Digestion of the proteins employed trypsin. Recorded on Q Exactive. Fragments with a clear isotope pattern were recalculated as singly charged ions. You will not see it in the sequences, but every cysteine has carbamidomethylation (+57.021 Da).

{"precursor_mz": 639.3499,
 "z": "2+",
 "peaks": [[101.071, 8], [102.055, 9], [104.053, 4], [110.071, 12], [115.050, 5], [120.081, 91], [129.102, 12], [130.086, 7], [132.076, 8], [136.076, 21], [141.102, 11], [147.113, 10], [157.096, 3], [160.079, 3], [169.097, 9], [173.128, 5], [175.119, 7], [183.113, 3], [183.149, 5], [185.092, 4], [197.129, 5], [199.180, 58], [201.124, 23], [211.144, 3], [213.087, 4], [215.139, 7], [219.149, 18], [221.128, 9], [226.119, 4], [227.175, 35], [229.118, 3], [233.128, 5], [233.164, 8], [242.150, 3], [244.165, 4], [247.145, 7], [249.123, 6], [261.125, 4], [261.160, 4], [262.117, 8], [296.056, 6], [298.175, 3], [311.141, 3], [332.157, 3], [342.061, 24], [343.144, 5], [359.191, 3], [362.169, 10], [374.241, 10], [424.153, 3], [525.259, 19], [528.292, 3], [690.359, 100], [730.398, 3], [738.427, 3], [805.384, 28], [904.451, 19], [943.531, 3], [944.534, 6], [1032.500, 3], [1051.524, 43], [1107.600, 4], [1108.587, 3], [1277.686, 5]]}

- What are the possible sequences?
  IIFVDPSMTVR (99%)

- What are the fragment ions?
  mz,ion
104.053,Imm-M
120.081,Imm-F
157.096,int(PS-CO)
173.128,int(TV-CO)
175.119,y1
183.113,int(TV-H2O)
185.092,int(PS)
199.180,a2
201.124,int(TV)
213.087,int(DP)
219.149,int(FV-CO)
227.175,b2
233.164,int(IF-CO)
247.145,int(FV)
261.160,int(IF)
362.169,int(FVD)
374.241,b3
690.359,y6
805.384,y7
904.451,y8
1051.524,y9
1277.686,p

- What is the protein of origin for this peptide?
  Anterior gradient protein 2 homolog (agr2, Q5RZ65), residues 124 to 134.